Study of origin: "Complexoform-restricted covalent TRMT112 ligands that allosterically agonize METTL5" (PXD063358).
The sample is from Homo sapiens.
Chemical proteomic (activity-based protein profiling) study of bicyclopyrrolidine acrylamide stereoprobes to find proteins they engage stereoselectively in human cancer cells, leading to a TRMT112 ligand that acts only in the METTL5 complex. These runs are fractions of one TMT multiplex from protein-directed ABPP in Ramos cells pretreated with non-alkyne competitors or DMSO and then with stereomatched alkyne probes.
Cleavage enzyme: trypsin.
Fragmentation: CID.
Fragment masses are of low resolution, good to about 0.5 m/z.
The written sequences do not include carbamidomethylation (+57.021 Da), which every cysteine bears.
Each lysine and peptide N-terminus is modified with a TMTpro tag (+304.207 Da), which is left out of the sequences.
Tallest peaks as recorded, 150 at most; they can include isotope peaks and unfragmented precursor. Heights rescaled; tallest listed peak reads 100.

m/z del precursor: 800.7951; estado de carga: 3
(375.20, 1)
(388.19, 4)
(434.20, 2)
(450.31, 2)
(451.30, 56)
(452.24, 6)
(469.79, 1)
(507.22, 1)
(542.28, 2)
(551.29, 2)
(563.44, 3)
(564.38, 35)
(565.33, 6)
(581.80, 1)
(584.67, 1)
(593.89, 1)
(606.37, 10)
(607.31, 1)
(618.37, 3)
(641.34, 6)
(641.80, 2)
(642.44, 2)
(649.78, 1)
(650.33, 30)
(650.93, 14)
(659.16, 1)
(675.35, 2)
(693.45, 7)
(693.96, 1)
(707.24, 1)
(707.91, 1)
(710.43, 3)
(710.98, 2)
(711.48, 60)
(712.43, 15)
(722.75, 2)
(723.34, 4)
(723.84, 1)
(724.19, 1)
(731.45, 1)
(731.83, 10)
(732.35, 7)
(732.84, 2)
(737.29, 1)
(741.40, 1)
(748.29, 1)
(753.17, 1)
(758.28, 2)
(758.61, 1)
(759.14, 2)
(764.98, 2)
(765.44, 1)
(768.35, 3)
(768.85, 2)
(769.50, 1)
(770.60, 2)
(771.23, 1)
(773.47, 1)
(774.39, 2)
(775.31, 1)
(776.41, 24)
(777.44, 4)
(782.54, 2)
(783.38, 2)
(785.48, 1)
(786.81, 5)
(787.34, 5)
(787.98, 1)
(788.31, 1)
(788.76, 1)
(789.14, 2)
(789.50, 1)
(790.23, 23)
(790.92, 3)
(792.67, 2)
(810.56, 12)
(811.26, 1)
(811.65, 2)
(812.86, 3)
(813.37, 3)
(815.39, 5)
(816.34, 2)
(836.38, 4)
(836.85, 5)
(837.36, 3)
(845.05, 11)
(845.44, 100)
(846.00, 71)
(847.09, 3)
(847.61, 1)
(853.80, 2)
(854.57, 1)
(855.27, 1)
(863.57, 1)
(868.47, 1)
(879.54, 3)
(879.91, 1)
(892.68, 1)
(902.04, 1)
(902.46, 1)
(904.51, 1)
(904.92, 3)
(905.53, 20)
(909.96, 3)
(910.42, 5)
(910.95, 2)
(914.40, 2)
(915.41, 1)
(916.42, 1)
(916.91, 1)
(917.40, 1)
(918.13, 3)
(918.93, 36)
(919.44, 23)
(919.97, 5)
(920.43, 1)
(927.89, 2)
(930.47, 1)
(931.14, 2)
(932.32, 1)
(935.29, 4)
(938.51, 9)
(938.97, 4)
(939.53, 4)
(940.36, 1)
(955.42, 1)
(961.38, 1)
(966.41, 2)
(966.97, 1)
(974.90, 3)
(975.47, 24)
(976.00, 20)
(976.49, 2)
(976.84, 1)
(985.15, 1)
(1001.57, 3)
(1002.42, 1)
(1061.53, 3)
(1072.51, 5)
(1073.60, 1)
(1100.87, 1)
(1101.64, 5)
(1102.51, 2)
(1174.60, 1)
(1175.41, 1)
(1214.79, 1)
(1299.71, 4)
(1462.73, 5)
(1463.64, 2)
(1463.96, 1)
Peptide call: EALGTPGAANLYQVFIK, almost certain
Elemental formula: C99[13C]14H180N22[15N]4O30
Calculated mass: 2399.3710 Da
Error: -3.1 ppm
Organism: Homo sapiens
Measured neutral mass: 2399.363 Da
Residues whose order the peaks leave open: E1-L3, G4-T5, P6-A8, N10-L11
Ion assignments: 451.30 y(1), 452.24 y(1) isotope, 564.38 y(2), 565.33 y(2) isotope, 618.37 b(3), 641.34 b(11)-H2O^2+, 650.33 b(11)^2+, 693.45 y(3)-H2O, 711.48 y(3), 712.43 y(3) isotope, 731.83 b(12)^2+, 776.41 b(5), 777.44 b(5) isotope, 810.56 y(4), 812.86 y(12)^2+, 845.44 b(14)^2+, 909.96 b(15)-H2O^2+, 918.93 b(15)^2+, 938.51 y(5), 976.00 b(16)^2+, 1001.57 b(8), 1002.42 b(8) isotope, 1072.51 b(9), 1073.60 b(9) isotope, 1101.64 y(6), 1102.51 y(6) isotope, 1299.71 b(11), 1462.73 b(12), 1463.64 b(12) isotope